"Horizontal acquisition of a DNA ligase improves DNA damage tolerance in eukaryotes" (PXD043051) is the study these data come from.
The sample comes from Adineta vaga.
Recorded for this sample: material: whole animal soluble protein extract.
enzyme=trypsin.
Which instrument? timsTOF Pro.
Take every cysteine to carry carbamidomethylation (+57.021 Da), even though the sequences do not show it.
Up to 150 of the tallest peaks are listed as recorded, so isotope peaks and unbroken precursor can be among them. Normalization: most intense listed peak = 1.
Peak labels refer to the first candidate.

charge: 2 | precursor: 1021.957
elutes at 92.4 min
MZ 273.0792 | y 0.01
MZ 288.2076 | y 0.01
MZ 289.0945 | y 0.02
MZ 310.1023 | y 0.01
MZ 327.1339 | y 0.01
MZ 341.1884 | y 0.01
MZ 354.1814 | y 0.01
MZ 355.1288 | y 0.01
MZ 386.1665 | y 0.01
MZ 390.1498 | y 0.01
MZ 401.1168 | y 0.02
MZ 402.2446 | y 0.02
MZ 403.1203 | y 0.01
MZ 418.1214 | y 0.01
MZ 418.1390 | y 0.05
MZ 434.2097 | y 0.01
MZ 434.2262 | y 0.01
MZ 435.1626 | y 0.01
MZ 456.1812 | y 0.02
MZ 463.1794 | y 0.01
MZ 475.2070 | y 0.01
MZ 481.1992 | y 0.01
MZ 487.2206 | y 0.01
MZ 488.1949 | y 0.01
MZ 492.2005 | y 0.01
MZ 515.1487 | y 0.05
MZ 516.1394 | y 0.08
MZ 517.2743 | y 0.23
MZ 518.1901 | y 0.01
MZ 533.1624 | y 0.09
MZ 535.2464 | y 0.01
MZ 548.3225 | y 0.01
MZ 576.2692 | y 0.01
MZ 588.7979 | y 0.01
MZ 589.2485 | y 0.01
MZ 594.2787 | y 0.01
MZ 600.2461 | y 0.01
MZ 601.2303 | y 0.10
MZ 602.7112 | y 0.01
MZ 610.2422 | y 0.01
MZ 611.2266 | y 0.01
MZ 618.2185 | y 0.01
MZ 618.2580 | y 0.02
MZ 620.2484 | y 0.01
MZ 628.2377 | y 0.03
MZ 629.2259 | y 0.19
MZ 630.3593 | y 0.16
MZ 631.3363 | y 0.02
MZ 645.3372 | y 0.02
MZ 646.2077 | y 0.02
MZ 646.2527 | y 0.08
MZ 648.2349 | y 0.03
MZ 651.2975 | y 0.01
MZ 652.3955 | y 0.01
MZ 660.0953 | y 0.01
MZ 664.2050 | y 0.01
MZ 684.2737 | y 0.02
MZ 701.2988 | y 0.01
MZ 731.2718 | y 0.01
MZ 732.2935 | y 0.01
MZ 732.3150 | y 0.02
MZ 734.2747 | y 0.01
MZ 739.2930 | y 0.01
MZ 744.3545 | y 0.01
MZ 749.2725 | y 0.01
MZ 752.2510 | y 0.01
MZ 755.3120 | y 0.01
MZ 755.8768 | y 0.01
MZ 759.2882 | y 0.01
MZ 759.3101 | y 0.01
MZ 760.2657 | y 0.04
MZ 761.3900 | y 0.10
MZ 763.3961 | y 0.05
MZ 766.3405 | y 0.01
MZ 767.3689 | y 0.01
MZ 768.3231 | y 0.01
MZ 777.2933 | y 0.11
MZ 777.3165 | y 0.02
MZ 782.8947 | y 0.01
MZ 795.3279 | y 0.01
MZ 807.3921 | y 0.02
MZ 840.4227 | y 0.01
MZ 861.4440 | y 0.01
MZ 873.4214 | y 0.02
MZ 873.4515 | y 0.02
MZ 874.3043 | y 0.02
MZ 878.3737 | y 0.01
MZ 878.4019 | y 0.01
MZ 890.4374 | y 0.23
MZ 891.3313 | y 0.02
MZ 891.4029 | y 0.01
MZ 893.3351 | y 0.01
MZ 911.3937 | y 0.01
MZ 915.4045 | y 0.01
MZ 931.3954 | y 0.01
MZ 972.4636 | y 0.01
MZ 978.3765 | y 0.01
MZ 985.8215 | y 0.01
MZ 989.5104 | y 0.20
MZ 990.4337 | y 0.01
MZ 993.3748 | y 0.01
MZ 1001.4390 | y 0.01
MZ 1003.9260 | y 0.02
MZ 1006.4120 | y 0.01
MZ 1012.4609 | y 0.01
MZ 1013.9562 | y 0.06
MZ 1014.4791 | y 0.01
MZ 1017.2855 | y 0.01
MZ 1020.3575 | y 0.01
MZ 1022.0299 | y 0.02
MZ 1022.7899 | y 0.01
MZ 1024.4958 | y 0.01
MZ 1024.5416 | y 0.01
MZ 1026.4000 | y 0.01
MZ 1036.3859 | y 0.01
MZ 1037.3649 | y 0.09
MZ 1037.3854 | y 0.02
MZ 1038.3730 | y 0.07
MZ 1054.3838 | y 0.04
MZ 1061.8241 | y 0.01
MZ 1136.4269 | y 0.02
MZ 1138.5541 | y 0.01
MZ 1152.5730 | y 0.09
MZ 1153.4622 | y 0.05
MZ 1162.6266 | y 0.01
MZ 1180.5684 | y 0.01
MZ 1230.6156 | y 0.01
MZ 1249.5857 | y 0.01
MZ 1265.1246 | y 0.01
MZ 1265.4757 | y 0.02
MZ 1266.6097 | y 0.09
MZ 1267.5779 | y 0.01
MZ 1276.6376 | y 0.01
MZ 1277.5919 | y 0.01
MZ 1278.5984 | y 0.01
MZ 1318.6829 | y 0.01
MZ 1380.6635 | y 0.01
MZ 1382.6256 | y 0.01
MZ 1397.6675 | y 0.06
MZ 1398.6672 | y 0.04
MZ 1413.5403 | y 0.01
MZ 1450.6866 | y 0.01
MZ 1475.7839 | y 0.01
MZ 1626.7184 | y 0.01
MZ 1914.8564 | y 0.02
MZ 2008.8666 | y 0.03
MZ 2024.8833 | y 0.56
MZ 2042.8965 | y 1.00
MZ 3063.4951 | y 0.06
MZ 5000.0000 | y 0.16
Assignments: 288.2076 = y2 +LR | 402.2446 = y3 +N | 517.2743 = y4 +D | 630.3593 = y5 +I | 761.3900 = y6 +M | 890.4374 = y7 +E | 989.5104 = y8 +V | 1152.5730 = y9 +Y | 1266.6097 = y10 +N | 1397.6675 = y11 +M | 755.8768 = y12 2+ +I | 1914.8564 = y15 +CED | 289.0945 = b2 +QC | 418.1390 = b3 +E | 533.1624 = b4 +D | 646.2527 = b5 +I | 777.2933 = b6 +M | 891.3313 = b7 +N | 1054.3838 = b8 +Y | 1153.4622 = b9 +V | 1413.5403 = b11 +EM | 873.4214 = y7-NH3 | 972.4636 = y8-NH3 | 1249.5857 = y10-NH3 | 401.1168 = b3-NH3 | 515.1487 = b4-H2O | 516.1394 = b4-NH3 | 628.2377 = b5-H2O | 629.2259 = b5-NH3 | 759.2882 = b6-H2O | 760.2657 = b6-NH3 | 874.3043 = b7-NH3 | 1036.3859 = b8-H2O | 1037.3649 = b8-NH3 | 1136.4269 = b9-NH3 | 1265.4757 = b10-NH3 | 390.1498 = a3 | 618.2580 = a5 | 1026.4000 = a8 | 2042.8965 = p | 518.1901 = CEDI internal | 1038.3730 = b8-NH3 iso1 | 1398.6672 = y11 iso1
Best match: QCEDIMNYVEMIDNLR [99%]
PTMs: only the fixed ones
Monoisotopic mass: 2041.8907 Da
Share of listed intensity explained: 62%
Bond coverage: 14 of 15
Neutral mass: 2041.899 Da
Probably co-isolated: DTTYLSSDQIIEMIEASK [z=2] - 434.2262 = y4 | 594.2787 = b5 | 807.3921 = y7 | 1276.6376 = y11